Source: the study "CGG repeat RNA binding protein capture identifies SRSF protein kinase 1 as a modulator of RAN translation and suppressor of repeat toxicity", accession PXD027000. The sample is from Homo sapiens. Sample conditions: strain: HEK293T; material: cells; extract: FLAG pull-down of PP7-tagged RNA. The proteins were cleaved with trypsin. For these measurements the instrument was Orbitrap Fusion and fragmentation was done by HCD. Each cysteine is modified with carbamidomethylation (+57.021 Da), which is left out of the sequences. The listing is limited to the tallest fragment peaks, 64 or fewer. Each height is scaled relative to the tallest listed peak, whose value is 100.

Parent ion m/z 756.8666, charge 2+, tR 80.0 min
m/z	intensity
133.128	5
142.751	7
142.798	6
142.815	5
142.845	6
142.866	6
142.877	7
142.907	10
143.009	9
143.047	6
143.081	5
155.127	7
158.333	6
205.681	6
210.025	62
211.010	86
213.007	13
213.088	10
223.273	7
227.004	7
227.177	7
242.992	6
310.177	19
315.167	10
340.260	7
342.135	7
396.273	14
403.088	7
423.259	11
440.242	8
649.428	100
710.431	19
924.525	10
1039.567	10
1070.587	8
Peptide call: ETENDDVTNVIQK(+8)
How sure: probable, 90%
Modifications: a heavy SILAC label on K13; Elemental formula: C55[13C]6H101N15[15N]2O27; Calculated mass: 1511.7195 Da; Matched intensity: 15%; Bond coverage: 5 of 12; Source protein: Importin-8 (IPO8, O15397); Protein's organism: Homo sapiens; Measured neutral mass: 1511.719 Da
Annotation: {"y1": 155.127, "y3": 396.273, "y6": 710.431, "y8": 924.525, "y9": 1039.567, "b2-H2O": 213.088, "b3-H2O": 342.135}